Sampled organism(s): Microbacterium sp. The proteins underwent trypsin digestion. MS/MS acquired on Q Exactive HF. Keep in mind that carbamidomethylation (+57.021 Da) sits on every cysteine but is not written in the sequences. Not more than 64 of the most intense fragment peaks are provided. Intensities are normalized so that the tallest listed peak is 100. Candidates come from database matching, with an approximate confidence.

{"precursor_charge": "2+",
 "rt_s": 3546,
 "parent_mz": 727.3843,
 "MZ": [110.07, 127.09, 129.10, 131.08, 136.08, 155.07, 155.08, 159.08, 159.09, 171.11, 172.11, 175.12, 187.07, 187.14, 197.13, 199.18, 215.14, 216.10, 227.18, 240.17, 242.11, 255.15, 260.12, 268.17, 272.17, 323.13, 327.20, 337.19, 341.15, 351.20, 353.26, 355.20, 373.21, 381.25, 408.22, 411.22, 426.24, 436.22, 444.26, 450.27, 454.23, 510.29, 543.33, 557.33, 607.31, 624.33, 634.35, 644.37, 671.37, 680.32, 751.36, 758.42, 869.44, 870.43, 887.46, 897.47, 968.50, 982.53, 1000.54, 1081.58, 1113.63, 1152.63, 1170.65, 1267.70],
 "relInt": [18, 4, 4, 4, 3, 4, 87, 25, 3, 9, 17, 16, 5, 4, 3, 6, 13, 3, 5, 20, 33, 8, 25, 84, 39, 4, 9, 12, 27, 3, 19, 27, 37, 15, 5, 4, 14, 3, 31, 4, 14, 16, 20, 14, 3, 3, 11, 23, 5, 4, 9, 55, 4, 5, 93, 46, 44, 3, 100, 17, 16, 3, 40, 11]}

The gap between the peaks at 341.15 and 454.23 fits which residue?
The gap equals 113.08 and corresponds to leucine or isoleucine (L/I), which has a residue mass of 113.08.

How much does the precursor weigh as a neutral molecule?
Taking the proton mass 1.00728 off the m/z and then multiplying by 2 gives 1452.754 Da.

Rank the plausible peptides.
DAPGLLENTVATPR
Certainty: firm

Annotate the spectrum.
[(127.09, "internal PG-CO"), (155.08, "internal PG"), (159.08, "a2"), (171.11, "internal GL"), (175.12, "y1"), (187.07, "b2"), (199.18, "internal LL-CO"), (216.10, "internal NT"), (227.18, "internal LL"), (255.15, "y2-NH3"), (268.17, "internal PGL"), (272.17, "y2"), (323.13, "b4-H2O"), (341.15, "b4"), (381.25, "internal PGLL"), (426.24, "a5"), (436.22, "b5-H2O"), (444.26, "y4"), (454.23, "b5"), (510.29, "internal PGLLE"), (543.33, "y5"), (624.33, "internal PGLLEN"), (634.35, "y12++"), (644.37, "y6"), (758.42, "y7"), (870.43, "y8-NH3"), (887.46, "y8"), (982.53, "y9-H2O"), (1000.54, "y9"), (1113.63, "y10"), (1152.63, "y11-H2O"), (1170.65, "y11"), (1267.70, "y12")]
Likely interfering peptide: SATLIAPENPLEAK/2 at m/z 727.40, with b3 260.12, b6 557.33, y6 671.37, b9 897.47, y9 968.50, y10 1081.58